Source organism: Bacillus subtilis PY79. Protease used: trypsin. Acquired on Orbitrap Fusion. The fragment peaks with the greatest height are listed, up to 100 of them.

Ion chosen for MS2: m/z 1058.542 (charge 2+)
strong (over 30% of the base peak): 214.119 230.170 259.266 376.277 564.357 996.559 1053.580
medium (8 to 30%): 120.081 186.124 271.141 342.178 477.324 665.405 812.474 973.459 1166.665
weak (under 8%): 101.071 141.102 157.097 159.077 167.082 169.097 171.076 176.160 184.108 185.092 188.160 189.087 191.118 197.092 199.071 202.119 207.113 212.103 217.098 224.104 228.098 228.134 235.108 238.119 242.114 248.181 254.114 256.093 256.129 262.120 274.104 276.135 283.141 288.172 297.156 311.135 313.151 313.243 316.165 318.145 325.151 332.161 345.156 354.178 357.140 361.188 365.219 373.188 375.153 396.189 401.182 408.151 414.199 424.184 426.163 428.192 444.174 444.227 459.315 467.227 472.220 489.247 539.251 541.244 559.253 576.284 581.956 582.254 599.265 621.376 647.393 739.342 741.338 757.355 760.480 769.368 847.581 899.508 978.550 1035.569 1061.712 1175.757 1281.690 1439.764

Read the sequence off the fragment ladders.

With a charge of 2+, the precursor at m/z 1058.542 amounts to 2115.069 Da as a neutral molecule.

From a start of water plus a proton (19.018), the y ions read from the C-terminal end:
y1 376.277: +357.259 = K(+229.16)
y2 477.324: +101.047 = T
y3 564.357: +87.033 = S
y4 665.405: +101.048 = T
y5 812.474: +147.069 = F
y6 899.508: +87.034 = S
y7 996.559: +97.051 = P
y8 1053.580: +57.021 = G
y9 1166.665: +113.085 = L/I
y10 1281.690: +115.025 = D
y12 1439.764: +158.074 = tentatively A + S, or G + T, order unknown
Last y ion to whole peptide (MH+): 676.31 = a gap of unknown composition

b series, reading in from the N-terminus, initial value a proton (1.007):
b2 214.119: +213.112 = tentatively G + R, or N + V, order unknown
b3 271.141: +57.022 = G
b4 342.178: +71.037 = A
b5 489.247: +147.069 = F
b6 576.284: +87.037 = S

Given the precursor mass, the b ion at 576.284 and the y ion at 1439.764 break bonds that are 101.04 apart: T

These steps get as far as [213.112]GAFST[158.074]DLGPSFTSTK(tmt), leaving the gaps open. Read L as L or I.

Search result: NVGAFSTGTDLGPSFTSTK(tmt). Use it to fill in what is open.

- NV: calculated 213.111, observed 213.112
- GT: calculated 158.069, observed 158.074
Peptide mass: 2115.069 Da (calculated).

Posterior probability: 99%
Interpreted peaks: [(376.277, "y1"), (477.324, "y2"), (564.357, "y3"), (665.405, "y4"), (812.474, "y5"), (899.508, "y6"), (996.559, "y7"), (1053.580, "y8"), (1166.665, "y9"), (1281.690, "y10"), (1439.764, "y12"), (214.119, "b2"), (271.141, "b3"), (342.178, "b4"), (489.247, "b5"), (576.284, "b6"), (459.315, "y2-18"), (647.393, "y4-18"), (978.550, "y7-18"), (1035.569, "y8-18"), (197.092, "b2-17"), (254.114, "b3-17"), (325.151, "b4-17"), (472.220, "b5-17"), (559.253, "b6-17"), (186.124, "a2"), (157.097, "int VG"), (159.077, "int TG"), (167.082, "int PS-18"), (171.076, "int ST-18"), (185.092, "int PS"), (189.087, "int ST"), (207.113, "int FS-28"), (217.098, "int FS-18"), (224.104, "int GPS-18"), (228.134, "int VGA"), (235.108, "int FS"), (242.114, "int GPS"), (256.093, "int GTD-18"), (274.104, "int GTD"), (276.135, "int GAF"), (332.161, "int PSF"), (375.153, "int TGTD"), (120.081, "immonium F"), (230.170, "whole tag")]